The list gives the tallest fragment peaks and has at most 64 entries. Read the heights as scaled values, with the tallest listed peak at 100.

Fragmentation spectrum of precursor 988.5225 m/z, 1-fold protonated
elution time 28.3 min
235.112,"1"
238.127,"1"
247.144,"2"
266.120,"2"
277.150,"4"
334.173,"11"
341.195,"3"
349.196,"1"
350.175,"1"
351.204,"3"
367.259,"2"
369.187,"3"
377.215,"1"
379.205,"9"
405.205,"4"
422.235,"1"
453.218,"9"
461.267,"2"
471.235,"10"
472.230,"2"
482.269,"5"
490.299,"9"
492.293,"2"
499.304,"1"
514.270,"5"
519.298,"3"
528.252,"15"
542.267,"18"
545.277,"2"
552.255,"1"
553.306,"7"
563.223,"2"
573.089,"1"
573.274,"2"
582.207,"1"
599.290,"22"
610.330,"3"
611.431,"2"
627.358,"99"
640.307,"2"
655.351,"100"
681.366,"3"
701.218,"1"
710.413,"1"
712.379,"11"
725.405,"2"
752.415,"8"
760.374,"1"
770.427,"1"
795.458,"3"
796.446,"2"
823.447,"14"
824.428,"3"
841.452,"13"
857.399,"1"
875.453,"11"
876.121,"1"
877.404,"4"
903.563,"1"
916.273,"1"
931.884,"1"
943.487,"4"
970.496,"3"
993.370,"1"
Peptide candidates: {"IYIAGHPAF": "almost certain"}
Mods: none | Elemental formula: C49H69N11O11 | Calculated monoisotopic mass: 987.5178 Da | Backbone bonds with an ion: 8 of 8 | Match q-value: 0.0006 | Protein match: Heterogeneous nuclear ribonucleoprotein L (HNRNPL, P14866) | Location: 162-170 | Organism: Homo sapiens | Observed mass: 987.515 Da | Residues the ladder does not order: none
Fragment annotation: int(AGH) 266.120, b2 277.150, y3 334.173, int(IAGH) 379.205, int(YIAG) 405.205, y4-H2O 453.218, b4 461.267, y4 471.235, y4+i 472.230, y5 528.252, y6 599.290, a6 627.358, b6 655.351, y7 712.379, b7 752.415, b8 823.447, y8 875.453, parent-H2O 970.496

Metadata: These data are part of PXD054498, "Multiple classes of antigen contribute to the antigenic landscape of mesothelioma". This one is from Homo sapiens. The peptides were not produced by a protease digestion step. Which instrument? Bruker Daltonics timsTOF series.